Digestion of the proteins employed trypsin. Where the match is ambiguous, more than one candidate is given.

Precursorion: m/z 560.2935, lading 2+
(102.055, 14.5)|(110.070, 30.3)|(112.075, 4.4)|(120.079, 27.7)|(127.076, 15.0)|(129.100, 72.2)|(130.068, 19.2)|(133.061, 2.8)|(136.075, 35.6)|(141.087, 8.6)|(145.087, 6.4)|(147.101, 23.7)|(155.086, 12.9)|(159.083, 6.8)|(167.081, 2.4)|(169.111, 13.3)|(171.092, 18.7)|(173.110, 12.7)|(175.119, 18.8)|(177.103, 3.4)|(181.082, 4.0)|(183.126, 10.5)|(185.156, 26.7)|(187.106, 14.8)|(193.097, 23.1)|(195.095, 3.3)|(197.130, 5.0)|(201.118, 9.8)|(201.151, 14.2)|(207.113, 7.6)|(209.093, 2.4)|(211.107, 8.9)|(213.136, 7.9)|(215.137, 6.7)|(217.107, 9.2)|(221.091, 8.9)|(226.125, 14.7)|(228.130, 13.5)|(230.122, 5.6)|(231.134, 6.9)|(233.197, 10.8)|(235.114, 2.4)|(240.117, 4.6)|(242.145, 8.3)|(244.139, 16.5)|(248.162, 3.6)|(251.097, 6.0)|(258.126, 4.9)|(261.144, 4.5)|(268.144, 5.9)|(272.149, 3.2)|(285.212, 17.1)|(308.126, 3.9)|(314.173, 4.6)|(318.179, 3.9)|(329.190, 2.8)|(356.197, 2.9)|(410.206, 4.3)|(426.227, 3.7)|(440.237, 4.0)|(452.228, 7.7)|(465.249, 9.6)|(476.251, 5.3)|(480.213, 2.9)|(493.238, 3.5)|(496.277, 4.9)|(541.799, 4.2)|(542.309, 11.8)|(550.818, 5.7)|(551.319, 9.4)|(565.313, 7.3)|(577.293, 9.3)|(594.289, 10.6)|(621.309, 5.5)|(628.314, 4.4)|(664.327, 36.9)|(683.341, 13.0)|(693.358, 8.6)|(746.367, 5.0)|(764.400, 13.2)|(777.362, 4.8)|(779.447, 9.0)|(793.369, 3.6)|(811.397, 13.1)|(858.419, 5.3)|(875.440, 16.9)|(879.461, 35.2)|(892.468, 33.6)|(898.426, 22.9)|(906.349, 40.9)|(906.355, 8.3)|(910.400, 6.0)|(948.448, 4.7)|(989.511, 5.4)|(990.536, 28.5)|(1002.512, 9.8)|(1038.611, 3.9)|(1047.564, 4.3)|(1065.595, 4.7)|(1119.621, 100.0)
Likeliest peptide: VQQAVEFGNK
Match confidence: fairly confident
Could also be: none
PTMs: none; Monoisotopic mass: 1118.5720 Da; Share of listed intensity explained: 15%; Bonds covered: 6 of 9; Neutral mass: 1118.572 Da; Residues whose order the peaks leave open: V1-Q2, G8-K10
Fragment ions:
y3: 318.18
y4: 465.25
y5: 594.29
y6: 693.36
y7: 764.40
y8: 892.47
b2: 228.13
b3: 356.20
y8-NH3: 875.44
y9-H2O: 1002.51
b2-NH3: 211.11
b4-NH3: 410.21
immonium E: 102.06
immonium F: 120.08